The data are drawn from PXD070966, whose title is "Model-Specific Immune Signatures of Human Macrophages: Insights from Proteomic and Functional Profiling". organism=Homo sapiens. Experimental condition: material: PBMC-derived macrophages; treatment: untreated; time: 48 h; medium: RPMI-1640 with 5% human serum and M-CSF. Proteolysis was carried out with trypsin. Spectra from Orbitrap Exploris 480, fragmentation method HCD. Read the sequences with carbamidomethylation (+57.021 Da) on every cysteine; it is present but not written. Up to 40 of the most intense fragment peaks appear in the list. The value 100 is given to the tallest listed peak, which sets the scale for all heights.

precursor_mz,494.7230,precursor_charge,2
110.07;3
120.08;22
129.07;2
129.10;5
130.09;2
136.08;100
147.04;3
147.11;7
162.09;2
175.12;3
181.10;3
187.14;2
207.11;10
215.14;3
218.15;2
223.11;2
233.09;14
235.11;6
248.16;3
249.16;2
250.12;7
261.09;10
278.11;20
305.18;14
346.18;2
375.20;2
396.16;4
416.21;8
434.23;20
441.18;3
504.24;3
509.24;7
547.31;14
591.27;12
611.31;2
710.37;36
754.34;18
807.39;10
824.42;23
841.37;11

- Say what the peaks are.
  175.12  y1
375.20  y3
504.24  y4
591.27  y5
754.34  y6
841.37  y7
235.11  b2
207.11  a2
120.08  immonium F
136.08  immonium Y

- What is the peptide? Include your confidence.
  FSYSEAER, 0.99
Probably co-isolated: YNYIEGTK/2 at m/z 494.24, with y1 147.11, y2 248.16, b2 278.11, y3 305.18, y4 434.23, b3 441.18, y5 547.31, y6 710.37, y7 824.42